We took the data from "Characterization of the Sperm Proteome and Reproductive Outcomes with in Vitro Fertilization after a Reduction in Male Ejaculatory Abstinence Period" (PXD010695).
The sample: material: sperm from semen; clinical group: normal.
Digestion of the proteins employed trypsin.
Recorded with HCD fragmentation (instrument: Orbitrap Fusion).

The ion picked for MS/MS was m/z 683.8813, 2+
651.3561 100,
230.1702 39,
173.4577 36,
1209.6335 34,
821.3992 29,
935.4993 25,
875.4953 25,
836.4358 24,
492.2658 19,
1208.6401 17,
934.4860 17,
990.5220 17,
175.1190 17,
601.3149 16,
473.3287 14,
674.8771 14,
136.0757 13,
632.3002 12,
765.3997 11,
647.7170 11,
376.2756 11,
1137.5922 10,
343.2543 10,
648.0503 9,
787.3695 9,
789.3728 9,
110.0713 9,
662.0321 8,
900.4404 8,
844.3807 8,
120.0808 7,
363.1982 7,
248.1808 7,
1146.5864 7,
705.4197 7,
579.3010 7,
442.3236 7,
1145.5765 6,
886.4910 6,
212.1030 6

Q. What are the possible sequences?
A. (tmt)-FDSSVAVLGSR, probability 99%

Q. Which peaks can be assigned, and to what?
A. 120.0808 imm. F; 175.1190 y(1); 230.1702 intact tag; 492.2658 b(2); 579.3010 b(3); 674.8771 parent-H2O 2+; 765.3997 b(5); 836.4358 b(6); 875.4953 y(9); 935.4993 b(7); 990.5220 y(10)